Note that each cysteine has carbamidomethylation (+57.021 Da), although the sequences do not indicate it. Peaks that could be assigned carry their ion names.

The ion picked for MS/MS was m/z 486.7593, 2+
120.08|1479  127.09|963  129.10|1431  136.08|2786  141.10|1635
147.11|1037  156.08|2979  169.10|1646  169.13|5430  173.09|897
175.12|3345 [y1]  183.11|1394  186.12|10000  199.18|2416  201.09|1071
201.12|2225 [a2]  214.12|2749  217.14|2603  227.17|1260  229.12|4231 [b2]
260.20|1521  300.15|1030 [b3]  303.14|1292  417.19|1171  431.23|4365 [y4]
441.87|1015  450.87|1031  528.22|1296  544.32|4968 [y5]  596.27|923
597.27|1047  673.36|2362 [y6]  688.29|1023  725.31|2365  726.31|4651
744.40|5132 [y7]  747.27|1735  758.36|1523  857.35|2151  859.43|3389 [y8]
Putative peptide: LDAELGAQR, probability 0.99
Chemical formula: C40H69N13O15; Calculated monoisotopic mass: 971.5036 Da; Error: +0.5 ppm; Bonds covered: 6 of 8; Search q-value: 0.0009; Species: Mus musculus

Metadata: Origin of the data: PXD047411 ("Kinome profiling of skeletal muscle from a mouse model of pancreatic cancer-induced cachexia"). Taxonomy: Mus musculus. Experimental condition: strain: C57BL/6J; material: quadriceps muscle; extract: multiplexed kinase inhibitor bead enrichment. The sample was digested using trypsin. Peptides were fragmented with HCD and the spectra were recorded on Q Exactive HF.